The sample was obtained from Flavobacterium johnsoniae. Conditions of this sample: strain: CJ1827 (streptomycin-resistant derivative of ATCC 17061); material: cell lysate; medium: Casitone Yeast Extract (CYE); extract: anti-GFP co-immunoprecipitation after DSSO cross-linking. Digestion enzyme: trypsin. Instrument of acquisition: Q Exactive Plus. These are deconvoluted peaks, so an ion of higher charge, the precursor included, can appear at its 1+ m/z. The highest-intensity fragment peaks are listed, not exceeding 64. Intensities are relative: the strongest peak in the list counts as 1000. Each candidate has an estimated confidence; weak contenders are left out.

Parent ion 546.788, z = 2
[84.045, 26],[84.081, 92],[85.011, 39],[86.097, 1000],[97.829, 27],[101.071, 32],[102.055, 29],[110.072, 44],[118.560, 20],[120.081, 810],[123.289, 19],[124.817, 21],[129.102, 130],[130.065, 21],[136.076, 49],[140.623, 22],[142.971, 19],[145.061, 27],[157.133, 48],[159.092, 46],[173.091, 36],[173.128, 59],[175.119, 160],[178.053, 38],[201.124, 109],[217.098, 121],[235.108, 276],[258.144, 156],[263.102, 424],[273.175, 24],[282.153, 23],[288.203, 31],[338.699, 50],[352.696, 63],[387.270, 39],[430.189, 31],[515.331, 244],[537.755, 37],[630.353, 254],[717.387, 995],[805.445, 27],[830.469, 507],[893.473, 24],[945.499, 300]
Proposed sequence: FDISDQVIR
Match confidence: 99%
Molecular formula: C48H77N13O16
Bond coverage: 8 of 8
Measured neutral mass: 1091.561 Da
Peak identities:
imm Q-NH3	84.05
imm L/I	86.10
imm Q	101.07
imm F	120.08
int IS-CO	173.13
y1	175.12
int IS	201.12
a2	235.11
b2	263.10
y2	288.20
y3	387.27
int SDQV	430.19
y4	515.33
y5	630.35
y6	717.39
y7	830.47
y8	945.50